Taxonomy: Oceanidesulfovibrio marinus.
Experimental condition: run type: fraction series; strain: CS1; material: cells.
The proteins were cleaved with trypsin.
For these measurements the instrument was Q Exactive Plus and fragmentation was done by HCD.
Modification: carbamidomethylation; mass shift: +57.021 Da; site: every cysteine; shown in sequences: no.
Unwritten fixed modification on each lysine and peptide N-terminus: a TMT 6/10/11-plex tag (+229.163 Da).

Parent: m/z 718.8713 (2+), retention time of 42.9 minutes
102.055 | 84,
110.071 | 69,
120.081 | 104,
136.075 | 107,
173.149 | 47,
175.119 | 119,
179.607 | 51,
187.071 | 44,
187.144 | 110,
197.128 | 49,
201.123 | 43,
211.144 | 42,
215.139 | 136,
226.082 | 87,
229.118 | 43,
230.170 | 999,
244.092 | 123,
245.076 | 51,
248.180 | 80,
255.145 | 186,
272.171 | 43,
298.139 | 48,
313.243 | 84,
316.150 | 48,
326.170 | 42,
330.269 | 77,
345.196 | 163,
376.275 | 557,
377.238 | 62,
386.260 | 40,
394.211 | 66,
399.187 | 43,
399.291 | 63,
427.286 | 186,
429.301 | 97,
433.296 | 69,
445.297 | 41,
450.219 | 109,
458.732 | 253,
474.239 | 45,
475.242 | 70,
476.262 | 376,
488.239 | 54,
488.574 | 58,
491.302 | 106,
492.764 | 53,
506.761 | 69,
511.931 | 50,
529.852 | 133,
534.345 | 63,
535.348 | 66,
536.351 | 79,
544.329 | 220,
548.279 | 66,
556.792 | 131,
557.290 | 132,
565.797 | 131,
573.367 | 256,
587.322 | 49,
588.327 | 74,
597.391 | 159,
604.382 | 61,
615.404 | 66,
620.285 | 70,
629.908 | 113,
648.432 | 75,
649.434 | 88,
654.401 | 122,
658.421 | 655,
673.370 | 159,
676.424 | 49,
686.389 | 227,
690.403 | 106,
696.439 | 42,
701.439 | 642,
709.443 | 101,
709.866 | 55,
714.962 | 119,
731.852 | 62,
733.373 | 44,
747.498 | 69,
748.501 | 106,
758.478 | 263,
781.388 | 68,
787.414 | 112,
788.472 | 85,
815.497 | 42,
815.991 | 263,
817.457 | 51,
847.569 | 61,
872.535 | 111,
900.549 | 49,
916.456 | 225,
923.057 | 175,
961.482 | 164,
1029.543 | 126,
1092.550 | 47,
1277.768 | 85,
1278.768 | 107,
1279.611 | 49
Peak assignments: F immonium 120.081, y1 175.119, cleaved tag 230.170, y2-NH3 255.145, y2 272.171, b1 345.196, y4 476.262, b3 620.285, p-H2O^2 709.866, b4 733.373, y7 817.457, b6 961.482, y9 1092.550
Rank 1: DGW(+31.99)LLDGFPR - possible
Neutral mass: 1435.728 Da